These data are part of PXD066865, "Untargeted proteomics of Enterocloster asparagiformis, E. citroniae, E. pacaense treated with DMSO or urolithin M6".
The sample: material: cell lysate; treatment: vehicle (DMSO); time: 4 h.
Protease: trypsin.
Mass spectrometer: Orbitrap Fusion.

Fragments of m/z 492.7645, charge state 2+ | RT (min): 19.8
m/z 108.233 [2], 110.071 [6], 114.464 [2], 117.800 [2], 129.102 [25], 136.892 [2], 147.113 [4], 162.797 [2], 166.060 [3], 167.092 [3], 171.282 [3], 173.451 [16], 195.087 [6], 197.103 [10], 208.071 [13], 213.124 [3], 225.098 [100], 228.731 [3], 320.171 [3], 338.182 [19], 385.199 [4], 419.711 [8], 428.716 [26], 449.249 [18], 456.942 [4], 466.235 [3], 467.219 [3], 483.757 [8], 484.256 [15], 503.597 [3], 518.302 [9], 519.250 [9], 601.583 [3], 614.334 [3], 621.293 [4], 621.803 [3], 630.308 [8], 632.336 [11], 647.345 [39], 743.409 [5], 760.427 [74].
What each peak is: 147.113: y1; 518.302: y4; 647.345: y5; 760.427: y6; 449.249: y7^2; 225.098: b2; 338.182: b3; 467.219: b4; 419.711: b7^2; 129.102: y1-H2O; 743.409: y6-NH3; 320.171: b3-H2O; 197.103: a2; 483.757: parent-H2O^2; 484.256: parent-NH3^2; 110.071: imm H
Proposed peptides: {"SHIENTRK": "99%"}
PTMs: none; Formula: C40H69N15O14; Monoisotopic mass: 983.5148 Da; Precursor mass error: -0.4 ppm; Intensity explained: 71%; Bond coverage: 5 of 7; Organism: Enterocloster hominis; Residues the ladder does not order: N5-R7